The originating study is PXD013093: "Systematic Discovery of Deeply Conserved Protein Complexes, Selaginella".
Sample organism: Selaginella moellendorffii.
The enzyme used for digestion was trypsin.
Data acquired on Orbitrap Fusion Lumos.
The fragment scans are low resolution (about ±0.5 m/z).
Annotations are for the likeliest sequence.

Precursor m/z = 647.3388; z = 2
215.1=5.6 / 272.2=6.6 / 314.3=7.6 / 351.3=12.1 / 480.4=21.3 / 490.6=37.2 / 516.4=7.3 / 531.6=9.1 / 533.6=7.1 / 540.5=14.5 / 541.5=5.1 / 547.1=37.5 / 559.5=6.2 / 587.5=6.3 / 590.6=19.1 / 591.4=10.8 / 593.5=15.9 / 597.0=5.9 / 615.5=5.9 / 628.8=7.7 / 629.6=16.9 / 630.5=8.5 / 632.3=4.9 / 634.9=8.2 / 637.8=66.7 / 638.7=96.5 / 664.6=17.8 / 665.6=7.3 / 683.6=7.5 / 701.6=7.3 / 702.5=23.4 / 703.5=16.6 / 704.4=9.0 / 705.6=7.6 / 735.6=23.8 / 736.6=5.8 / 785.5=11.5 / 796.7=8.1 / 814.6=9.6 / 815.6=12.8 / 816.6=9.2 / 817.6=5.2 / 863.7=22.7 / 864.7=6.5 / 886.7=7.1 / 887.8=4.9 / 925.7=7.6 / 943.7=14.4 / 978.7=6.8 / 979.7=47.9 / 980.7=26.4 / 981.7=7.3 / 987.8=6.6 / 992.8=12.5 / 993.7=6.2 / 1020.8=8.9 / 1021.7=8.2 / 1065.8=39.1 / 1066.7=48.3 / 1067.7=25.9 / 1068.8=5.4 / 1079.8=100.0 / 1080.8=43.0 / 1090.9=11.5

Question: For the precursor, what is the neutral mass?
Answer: Subtract 1.00728 from the m/z and multiply the result by 2: 1292.663 Da.

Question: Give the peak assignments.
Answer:
  1079.8 y10
  638.7 p-H2O 2+
  1080.8 y10 isotope
  735.6 y7
  863.7 y8
  480.4 y4
  664.6 y6
  593.5 y5
  540.5 y10 2+
  943.7 b9
  992.8 y9
  351.3 y3
  1090.9 b10
  814.6 b8
  531.6 a5 or y10-H2O 2+
  796.7 b8-H2O
  925.7 b9-H2O
  683.6 b7-H2O
  665.6 y6 isotope
  701.6 b7
  864.7 y8 isotope
  993.7 y9 isotope
  559.5 b5
  597.0 y11 2+
  736.6 y7 isotope
  215.1 b2

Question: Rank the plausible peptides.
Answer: TLSEQAALEFGK (prob. 99%)

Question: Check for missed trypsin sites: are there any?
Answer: There are none.

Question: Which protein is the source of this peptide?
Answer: Flavanone 4-reductase (SELMODRAFT_96243, D8RLM0), residues 168 to 179; the same sequence is also encoded elsewhere (other genes: 6).

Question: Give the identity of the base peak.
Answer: m/z 1079.8 is assigned as y10, that is, the last 10 residues (SEQAALEFGK), charge 1+.